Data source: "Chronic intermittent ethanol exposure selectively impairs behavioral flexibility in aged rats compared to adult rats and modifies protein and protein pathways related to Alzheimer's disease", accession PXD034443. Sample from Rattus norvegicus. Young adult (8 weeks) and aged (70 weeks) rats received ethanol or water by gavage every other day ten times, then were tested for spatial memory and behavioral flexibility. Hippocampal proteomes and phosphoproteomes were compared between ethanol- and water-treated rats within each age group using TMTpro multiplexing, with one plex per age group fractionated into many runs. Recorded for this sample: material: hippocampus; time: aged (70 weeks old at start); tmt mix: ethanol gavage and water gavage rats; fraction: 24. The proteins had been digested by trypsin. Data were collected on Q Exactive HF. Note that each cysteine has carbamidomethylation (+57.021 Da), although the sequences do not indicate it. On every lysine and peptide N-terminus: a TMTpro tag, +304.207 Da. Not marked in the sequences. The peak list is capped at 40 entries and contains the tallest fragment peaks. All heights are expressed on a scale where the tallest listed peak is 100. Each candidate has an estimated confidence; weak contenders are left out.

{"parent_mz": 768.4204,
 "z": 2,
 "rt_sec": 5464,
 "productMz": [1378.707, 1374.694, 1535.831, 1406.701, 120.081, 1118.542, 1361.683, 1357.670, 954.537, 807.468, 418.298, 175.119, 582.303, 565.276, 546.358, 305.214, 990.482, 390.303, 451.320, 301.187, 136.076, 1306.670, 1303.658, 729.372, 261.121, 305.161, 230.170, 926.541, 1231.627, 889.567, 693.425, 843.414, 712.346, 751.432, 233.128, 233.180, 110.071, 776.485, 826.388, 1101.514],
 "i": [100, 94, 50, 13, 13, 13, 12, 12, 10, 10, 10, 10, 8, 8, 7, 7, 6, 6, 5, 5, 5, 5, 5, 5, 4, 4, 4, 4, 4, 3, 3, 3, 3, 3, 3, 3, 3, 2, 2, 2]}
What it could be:
#1 IQFNFPYFR | confident, 99%
Mass error: +0.3 ppm
Matched intensity: 40%
Backbone bonds with an ion: 6 of 8
From protein: Chloride channel protein (Clcn6, A6IU39)
Location: 225-233
Measured neutral mass: 1534.826 Da
Order taken from the database: P6-F8
What each peak is: y1+ 175.119; y4+ 582.303; y5+ 729.372; y6+ 843.414; y7+ 990.482; y8+ 1118.542; b1+ 418.298; b2+ 546.358; b3+ 693.425; b4+ 807.468; b5+ 954.537; y2-NH3+ 305.161; y4-NH3+ 565.276; y5-NH3+ 712.346; y6-NH3+ 826.388; y8-NH3+ 1101.514; a1+ 390.303; a5+ 926.541; precursor+ 1535.831; F immonium 120.081; Y immonium 136.076; cleaved tag 305.214